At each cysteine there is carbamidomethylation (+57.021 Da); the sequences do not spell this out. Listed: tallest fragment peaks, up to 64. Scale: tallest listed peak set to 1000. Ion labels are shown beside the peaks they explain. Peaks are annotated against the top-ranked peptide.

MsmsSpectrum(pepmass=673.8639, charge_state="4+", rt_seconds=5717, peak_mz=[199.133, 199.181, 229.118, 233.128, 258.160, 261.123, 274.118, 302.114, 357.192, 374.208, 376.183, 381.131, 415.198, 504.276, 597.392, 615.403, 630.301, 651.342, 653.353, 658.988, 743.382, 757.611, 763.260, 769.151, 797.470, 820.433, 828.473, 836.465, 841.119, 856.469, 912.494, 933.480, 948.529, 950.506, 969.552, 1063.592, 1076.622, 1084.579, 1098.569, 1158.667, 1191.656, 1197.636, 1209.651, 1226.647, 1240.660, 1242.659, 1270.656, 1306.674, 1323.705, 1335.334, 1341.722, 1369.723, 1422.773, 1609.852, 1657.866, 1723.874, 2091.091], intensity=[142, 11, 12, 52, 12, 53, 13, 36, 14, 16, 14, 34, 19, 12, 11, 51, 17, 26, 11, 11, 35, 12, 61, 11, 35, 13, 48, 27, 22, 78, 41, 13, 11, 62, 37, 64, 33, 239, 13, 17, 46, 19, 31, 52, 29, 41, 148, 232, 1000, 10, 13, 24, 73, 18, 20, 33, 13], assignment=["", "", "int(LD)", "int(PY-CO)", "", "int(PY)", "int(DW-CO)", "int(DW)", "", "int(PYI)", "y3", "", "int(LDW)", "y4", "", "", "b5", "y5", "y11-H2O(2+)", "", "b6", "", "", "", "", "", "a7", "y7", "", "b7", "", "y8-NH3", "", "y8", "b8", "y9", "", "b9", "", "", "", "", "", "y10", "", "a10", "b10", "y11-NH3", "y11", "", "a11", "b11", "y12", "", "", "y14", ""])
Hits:
1) ATDWRLILDWVPYINGKFKKDN	very strong
Mods: none; Precursor error: +3.4 ppm; Matched intensity: 77%; Bonds covered: 14 of 21; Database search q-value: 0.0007; Protein: Cytochrome b-c1 complex subunit 10 (UQCR11, O14957); Taxon: Homo sapiens

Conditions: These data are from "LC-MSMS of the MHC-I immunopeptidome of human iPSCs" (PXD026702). Derived from Homo sapiens. The study profiles MHC class I-presented peptides of human induced pluripotent stem cells to find pluripotency-associated peptides that could serve as shared tumor-specific antigens. Three iPSC lines were analysed either untreated or after interferon gamma treatment to raise MHC-I levels, each in two technical injections. A protease was not used on the sample before the peptides were measured. What were the spectra measured on? Q Exactive HF.